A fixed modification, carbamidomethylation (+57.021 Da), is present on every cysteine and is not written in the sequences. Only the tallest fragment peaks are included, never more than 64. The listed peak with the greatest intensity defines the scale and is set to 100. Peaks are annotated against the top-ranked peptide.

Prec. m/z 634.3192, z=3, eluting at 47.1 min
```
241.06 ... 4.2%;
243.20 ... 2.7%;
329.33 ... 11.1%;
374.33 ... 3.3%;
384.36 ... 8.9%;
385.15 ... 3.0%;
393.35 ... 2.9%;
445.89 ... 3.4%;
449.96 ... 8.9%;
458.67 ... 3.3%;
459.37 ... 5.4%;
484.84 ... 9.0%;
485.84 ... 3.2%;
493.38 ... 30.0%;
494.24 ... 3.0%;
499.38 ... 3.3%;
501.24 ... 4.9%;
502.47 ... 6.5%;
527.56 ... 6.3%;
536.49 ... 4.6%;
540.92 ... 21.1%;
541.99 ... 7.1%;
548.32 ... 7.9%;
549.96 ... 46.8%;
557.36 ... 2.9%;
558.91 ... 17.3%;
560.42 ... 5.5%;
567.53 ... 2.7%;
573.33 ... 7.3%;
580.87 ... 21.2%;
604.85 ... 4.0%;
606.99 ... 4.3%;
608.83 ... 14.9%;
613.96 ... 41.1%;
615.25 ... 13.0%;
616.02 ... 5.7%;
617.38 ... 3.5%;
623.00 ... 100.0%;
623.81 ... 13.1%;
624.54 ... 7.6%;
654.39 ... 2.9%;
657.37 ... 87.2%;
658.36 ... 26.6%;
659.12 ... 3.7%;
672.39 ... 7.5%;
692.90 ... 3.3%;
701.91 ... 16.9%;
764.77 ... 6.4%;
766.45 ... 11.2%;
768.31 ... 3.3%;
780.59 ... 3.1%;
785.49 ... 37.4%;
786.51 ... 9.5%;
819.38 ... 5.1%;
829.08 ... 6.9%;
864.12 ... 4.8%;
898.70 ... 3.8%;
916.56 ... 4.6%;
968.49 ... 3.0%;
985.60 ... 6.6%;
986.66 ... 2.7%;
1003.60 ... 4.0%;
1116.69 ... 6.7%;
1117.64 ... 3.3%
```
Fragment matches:
y5++	329.33
y3	374.33
b8-H2O++ or y7++	449.96
y8++	493.38
b9++	502.47
b10-H2O++	549.96
b10++	558.91
y4	560.42
b11-H2O++	613.96
y10++	615.25
b11++	623.00
b6-H2O	654.39
y5	657.37
y5 13C	658.36
b6	672.39
y6	785.49
y6 13C	786.51
b15++	864.12
y7	898.70
b8	916.56
y8	985.60
y8 13C	986.66
b9	1003.60
b10	1116.69
b10 13C	1117.64
Likeliest peptide: QHASFTPFSIQPWQAR [secure, 99%]
Mods: none
Chemical formula: C88H125N25O23
Precursor error: -1.2 ppm
Share of listed intensity explained: 66%
Backbone bonds with an ion: 8 of 15
Neutral mass: 1899.936 Da

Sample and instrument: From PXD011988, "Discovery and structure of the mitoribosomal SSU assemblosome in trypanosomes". Organism of origin: Trypanosoma brucei brucei TREU927. Conditions of this sample: strain: TREU927; material: affinity-purified mitoribosomal small subunit assembly intermediate. Proteolysis was carried out with trypsin. Source instrument: LTQ Orbitrap Elite. Fragment m/z values are accurate only to about 0.5.